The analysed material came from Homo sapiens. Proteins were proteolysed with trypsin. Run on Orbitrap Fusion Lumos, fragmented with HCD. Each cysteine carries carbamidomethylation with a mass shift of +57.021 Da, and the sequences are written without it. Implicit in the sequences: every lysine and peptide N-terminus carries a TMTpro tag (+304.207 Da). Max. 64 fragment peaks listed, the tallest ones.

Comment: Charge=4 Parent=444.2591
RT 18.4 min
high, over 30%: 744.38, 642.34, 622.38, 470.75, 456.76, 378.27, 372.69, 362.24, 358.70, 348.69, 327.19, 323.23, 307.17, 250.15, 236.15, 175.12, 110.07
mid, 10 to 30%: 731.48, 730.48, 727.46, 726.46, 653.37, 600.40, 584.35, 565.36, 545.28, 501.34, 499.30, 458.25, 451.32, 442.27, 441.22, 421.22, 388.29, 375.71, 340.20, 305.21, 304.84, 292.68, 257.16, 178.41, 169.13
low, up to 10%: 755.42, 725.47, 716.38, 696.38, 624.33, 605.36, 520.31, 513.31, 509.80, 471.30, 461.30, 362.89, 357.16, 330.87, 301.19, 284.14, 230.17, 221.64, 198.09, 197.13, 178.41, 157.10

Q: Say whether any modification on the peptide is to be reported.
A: No.

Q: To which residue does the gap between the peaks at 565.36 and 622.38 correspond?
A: Measured gap 57.02 versus residue mass 57.02: a match to glycine (G).

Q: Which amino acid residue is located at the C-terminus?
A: K = lysine.

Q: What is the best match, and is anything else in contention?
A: HAACPVLVGNK
Match probability: 90%

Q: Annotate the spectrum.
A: 451.32 = y1; 565.36 = y2; 622.38 = y3; 442.27 = b1; 221.64 = b1^2; 513.31 = b2; 257.16 = b2^2; 584.35 = b3; 292.68 = b3^2; 744.38 = b4; 372.69 = b4^2; 421.22 = b5^2; 470.75 = b6^2; 605.36 = y3-NH3; 716.38 = a4; 357.16 = internal CPV; 110.07 = immonium H; 305.21 = whole tag

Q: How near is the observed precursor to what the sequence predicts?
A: The error is -8.1 ppm, given a calculated m/z of 444.2627.

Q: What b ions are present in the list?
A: b1, b2, b3, b4, b5 and b6.

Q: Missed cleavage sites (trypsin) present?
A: No, none.

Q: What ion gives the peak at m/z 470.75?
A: The m/z 470.75 peak is b6^2, meaning the first 6 residues (HAACPV), charge 2+.